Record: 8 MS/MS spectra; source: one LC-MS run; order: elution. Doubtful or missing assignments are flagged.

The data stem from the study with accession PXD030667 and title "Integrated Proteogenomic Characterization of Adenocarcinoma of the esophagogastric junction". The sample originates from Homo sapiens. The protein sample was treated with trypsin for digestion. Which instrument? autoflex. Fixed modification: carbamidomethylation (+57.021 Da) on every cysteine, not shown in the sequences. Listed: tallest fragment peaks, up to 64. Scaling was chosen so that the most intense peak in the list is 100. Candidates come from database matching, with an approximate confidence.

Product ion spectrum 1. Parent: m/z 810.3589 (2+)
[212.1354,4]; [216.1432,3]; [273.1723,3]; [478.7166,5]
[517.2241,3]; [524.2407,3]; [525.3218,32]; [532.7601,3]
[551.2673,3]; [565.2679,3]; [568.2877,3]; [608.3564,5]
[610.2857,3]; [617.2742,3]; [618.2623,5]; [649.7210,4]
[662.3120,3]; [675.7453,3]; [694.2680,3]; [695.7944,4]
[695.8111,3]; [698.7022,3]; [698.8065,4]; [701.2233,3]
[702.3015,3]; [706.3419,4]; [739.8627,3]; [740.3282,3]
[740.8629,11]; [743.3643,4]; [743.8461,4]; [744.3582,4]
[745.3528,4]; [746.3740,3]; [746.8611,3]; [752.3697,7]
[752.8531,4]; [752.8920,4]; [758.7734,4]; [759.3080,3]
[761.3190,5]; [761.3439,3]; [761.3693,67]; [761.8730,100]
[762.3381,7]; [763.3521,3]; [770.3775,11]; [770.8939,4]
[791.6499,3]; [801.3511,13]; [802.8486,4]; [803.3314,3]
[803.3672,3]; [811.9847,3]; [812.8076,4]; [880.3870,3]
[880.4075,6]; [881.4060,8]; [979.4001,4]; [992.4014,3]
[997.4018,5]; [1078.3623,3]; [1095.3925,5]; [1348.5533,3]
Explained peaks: y4 525.32; y5 +T[Phospho] 706.34; y7 +SS 880.41; y10++ +HSE 617.27; b5 524.24; b7 +SE 740.33; b10 +SST[Phospho] 1095.39; b12 +PR 1348.55; y5-H3PO4 608.36; y8-NH3 992.40; y10-H3PO4++ 568.29; prec-H3PO4++ 761.37; prec-H2O++ 801.35; prec-H3PO4++ iso1 761.87
Likeliest peptide: LSGEHSESST[Phospho]PRPR
How sure: high
Alternatives: nothing close
PTMs: phosphorylation on T10 | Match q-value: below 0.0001 | Protein's organism: Homo sapiens

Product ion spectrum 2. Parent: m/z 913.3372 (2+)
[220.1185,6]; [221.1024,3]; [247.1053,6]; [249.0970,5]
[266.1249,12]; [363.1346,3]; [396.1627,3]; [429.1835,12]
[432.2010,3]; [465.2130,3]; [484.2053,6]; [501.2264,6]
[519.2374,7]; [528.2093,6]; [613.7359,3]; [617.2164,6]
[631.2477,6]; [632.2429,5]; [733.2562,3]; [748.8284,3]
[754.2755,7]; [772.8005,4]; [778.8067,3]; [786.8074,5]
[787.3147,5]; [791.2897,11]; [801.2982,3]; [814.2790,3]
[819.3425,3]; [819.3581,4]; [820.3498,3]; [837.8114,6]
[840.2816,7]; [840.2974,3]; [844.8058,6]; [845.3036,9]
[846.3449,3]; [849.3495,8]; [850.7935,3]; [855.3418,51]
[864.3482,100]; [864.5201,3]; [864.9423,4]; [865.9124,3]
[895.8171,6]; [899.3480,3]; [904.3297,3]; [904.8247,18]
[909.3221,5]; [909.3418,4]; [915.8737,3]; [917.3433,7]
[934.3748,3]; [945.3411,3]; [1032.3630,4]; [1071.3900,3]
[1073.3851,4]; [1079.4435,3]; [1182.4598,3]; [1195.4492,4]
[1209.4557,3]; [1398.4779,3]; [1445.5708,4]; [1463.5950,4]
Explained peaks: y5 617.22; y6 +H 754.28; y7 +Y 917.34; y8 +D 1032.36; y13++ 844.81; b2 +HQ 266.12; b3 +Y 429.18; b5 +SD 631.25; b7 +YD 909.34; b9 +YH 1209.46; b13++ 840.28; y4-H3PO4 432.20; y5-H3PO4 519.24; y7-H3PO4 819.36; y8-H3PO4 934.37; b2-NH3 249.10; b13-H3PO4++ 791.29; prec-H3PO4++ 864.35; prec-H2O++ 904.33; prec-NH3++ 904.82; y13++ iso1 845.30
Likeliest peptide: HQYSDYDYHSS[Phospho]SEK
How sure: low
Alternatives: HQYSDYDYHSSS[Phospho]EK [low]; HQYSDYDYHS[Phospho]SSEK [very low]
The doubt is over which residue is modified.
Protein's organism: Homo sapiens

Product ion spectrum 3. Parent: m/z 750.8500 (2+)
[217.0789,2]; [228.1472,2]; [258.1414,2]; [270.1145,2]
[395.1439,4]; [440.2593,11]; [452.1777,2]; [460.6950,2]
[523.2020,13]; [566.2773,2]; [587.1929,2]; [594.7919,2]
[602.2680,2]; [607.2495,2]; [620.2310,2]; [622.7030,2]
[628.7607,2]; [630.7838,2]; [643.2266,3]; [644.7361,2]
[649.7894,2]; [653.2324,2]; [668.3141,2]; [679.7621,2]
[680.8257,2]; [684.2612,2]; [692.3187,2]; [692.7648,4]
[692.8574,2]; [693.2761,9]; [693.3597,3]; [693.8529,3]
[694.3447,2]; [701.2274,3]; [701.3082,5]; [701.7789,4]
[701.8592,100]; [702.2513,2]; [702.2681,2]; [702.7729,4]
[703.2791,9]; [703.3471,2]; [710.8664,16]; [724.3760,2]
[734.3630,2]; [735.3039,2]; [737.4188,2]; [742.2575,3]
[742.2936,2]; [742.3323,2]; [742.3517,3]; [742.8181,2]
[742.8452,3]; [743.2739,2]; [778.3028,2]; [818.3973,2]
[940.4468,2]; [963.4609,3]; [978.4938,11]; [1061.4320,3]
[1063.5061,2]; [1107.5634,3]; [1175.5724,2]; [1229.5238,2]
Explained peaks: y4 440.26; y10 978.49; b2 +RA 228.15; b3 +S[Phospho] 395.14; b5 +GA 523.20; b11 1061.43; b13 +PA 1229.52; y13-H3PO4 1175.57; y13-NH3++ 628.76; b11-H3PO4 963.46; b13-H3PO4++ 566.28; prec-H3PO4++ 701.86; prec-NH3++ 742.33
Likeliest peptide: RAS[Phospho]GAPSAGPEPAPR
How sure: high
Alternatives: nothing close
PTMs: phosphorylation on S3 | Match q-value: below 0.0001 | Protein's organism: Homo sapiens

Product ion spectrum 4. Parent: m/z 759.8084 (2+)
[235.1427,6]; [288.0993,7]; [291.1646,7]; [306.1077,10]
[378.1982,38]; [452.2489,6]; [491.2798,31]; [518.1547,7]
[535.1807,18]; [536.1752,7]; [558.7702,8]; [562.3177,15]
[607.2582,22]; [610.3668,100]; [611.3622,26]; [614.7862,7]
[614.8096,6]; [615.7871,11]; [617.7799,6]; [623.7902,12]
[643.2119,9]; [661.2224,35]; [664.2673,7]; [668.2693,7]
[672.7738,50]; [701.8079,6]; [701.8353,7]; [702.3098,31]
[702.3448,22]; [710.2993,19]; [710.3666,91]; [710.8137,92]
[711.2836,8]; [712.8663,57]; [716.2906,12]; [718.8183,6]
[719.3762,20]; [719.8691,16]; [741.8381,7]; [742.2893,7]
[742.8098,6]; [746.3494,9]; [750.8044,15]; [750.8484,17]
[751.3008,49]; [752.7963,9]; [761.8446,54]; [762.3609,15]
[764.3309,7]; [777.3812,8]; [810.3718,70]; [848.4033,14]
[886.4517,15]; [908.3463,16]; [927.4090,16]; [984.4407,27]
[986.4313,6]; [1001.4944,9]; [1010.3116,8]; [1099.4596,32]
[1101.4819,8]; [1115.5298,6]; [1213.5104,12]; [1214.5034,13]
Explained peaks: y10 1213.51; y10++ 607.26; b3 +MSS 306.11; b5 +DD 536.18; b6 +K 664.27; b7 +S 751.30; y10-H3PO4 1115.53; b3-H2O 288.10; b5-H2O 518.15; prec-H3PO4++ 710.81; prec-H2O++ 750.80; y10 iso1 1214.50
Likeliest peptide: MSSDDKSKS[Phospho]NDPK
How sure: low
Alternatives: MSSDDKS[Phospho]KSNDPK [very low]
The doubt is over which residue is modified.
Protein's organism: Homo sapiens

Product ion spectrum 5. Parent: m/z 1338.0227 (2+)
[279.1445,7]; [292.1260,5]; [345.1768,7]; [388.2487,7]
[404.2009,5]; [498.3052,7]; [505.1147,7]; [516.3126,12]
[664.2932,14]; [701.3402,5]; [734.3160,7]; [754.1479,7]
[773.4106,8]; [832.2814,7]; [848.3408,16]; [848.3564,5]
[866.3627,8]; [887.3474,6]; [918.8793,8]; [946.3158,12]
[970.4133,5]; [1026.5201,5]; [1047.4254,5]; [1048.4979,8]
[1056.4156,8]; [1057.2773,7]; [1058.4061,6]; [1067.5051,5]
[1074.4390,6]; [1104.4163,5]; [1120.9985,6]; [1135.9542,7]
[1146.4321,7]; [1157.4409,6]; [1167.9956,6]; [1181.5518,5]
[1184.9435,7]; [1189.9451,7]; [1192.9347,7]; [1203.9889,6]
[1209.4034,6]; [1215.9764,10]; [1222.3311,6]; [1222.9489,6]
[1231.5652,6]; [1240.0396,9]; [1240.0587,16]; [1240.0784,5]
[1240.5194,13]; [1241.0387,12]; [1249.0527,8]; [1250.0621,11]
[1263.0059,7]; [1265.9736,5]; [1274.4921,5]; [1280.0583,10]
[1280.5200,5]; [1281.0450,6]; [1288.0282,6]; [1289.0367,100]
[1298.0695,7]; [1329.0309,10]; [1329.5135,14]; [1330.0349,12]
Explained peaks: y3 +LQK 388.25; y4 +Q 516.31; y6 +EQ 773.41; b5 664.29; b7 +S[Phospho]D 946.32; y4-H2O 498.31; y8-NH3 1048.50; b7-H3PO4 848.34; b9-H3PO4 1074.44; b19-H3PO4++ 1215.98; prec-H3PO4++ 1289.04; prec-H2O++ 1329.03; prec-NH3++ 1329.51
Likeliest peptide: KYQEDS[Phospho]DPERS[Phospho]DYEEQQLQK
How sure: low
Alternatives: KYQEDS[Phospho]DPERSDY[Phospho]EEQQLQK [very low]
The doubt is over which residue is modified.
Protein's organism: Homo sapiens

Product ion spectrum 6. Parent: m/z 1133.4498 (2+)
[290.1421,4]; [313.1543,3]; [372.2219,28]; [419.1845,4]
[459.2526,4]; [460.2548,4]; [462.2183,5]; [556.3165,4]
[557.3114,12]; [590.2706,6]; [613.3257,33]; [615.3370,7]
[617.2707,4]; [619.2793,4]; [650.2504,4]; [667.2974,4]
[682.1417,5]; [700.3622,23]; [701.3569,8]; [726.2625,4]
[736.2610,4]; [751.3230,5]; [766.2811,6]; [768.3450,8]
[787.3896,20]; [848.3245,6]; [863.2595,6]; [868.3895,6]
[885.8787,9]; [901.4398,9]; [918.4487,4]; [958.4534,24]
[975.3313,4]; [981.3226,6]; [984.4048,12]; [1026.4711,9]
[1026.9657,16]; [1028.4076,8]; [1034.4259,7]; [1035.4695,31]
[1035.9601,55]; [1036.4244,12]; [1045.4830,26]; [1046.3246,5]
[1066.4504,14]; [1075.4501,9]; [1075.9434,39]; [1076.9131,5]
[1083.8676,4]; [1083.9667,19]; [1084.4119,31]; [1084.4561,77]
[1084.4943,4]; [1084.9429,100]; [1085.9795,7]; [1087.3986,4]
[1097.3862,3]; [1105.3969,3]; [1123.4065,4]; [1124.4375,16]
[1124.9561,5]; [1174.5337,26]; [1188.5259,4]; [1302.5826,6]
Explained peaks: y4 372.22; y5 +S 459.25; y7 +GP 613.33; y8 +S 700.36; y9 +S 787.39; y10 +N 901.44; y11 +G 958.45; y12 +S 1045.48; y13 +E 1174.53; y14 +Q 1302.58; y21++ 1076.91; b7 863.26; y16-NH3++ 751.32; y19-NH3++ 975.33; y20-H3PO4++ 984.40; b6-H3PO4 650.25; prec-H3PO4++ 1084.46; prec-H2O++ 1124.44
Likeliest peptide: LSVS[Phospho]S[Phospho]NDTQESGNSSGPSPGAK
How sure: low
Alternatives: LS[Phospho]VSS[Phospho]NDTQESGNSSGPSPGAK [very low]; LS[Phospho]VS[Phospho]SNDTQESGNSSGPSPGAK [very low]
The doubt is over which residue is modified.
Protein's organism: Homo sapiens

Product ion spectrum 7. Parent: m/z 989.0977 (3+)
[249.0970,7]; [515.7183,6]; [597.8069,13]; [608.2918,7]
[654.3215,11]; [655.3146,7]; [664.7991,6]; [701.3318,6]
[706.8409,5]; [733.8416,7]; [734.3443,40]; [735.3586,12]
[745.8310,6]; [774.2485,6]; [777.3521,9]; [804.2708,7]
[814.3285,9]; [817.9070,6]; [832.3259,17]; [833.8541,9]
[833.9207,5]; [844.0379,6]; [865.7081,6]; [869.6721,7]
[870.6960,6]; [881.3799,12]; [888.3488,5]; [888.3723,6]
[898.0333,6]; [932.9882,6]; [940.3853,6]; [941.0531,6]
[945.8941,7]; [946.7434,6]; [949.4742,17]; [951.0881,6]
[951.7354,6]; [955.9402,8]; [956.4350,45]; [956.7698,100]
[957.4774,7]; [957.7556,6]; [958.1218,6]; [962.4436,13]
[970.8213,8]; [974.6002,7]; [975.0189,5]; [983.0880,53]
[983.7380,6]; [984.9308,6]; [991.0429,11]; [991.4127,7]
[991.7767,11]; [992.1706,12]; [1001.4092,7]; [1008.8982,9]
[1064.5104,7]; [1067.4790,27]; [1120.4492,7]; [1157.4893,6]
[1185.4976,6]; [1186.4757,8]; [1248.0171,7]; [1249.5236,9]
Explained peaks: y8 949.47; y9 +D 1064.51; y11++ +DK 654.32; y14++ +DDE 833.85; y19++ 1067.48; y22++ +HGS[Phospho] 1248.02; b5 608.29; b7 +GS[Phospho] 832.33; b11 1186.48; b18++ 1008.90; b7-H3PO4 734.34; b7-H2O 814.33; prec-H3PO4+++ 956.44; prec-H2O+++ 983.09; prec-H3PO4+++ iso1 956.77
Likeliest peptide: ILEDHGS[Phospho]PAGEIDDEDKDKDETETVK
How sure: high
Alternatives: nothing close
PTMs: phosphorylation on S7 | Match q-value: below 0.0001 | Protein's organism: Homo sapiens

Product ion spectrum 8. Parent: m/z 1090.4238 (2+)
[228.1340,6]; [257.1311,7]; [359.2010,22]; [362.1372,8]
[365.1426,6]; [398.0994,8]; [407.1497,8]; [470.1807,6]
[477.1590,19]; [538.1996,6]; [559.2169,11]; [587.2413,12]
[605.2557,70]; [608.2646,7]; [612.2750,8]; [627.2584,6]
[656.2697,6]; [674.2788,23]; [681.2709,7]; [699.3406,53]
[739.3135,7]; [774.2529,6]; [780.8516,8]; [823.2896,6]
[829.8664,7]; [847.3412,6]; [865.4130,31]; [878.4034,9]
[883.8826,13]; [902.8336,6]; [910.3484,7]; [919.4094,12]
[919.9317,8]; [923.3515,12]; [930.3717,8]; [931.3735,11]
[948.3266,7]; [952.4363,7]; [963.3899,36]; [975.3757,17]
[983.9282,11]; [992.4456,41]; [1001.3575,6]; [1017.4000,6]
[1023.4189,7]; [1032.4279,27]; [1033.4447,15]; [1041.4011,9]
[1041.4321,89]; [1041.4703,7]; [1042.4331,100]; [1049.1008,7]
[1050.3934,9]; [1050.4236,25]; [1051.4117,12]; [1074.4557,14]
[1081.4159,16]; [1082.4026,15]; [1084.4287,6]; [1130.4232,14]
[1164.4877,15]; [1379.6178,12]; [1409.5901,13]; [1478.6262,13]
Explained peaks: y3 +SPR 359.20; y6 +PQD 699.34; y8 +PS[Phospho] 963.39; y9 +S 1050.42; y11++ +FN 656.27; y16++ 975.38; b3 +TEM 362.14; b4 +D 477.16; b5 +K 605.26; b9 1130.42; y8-H3PO4 865.41; y9-H3PO4 952.44; y13-H3PO4++ 739.31; b5-H2O 587.24; b6-H3PO4 674.28; prec-H3PO4++ 1041.43; prec-H2O++ 1081.42
Likeliest peptide: TEMDKS[Phospho]PFNSPS[Phospho]PQDSPR
How sure: very high
Alternatives: nothing close
PTMs: phosphorylation on S6 and phosphorylation on S12 | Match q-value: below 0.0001 | Protein's organism: Homo sapiens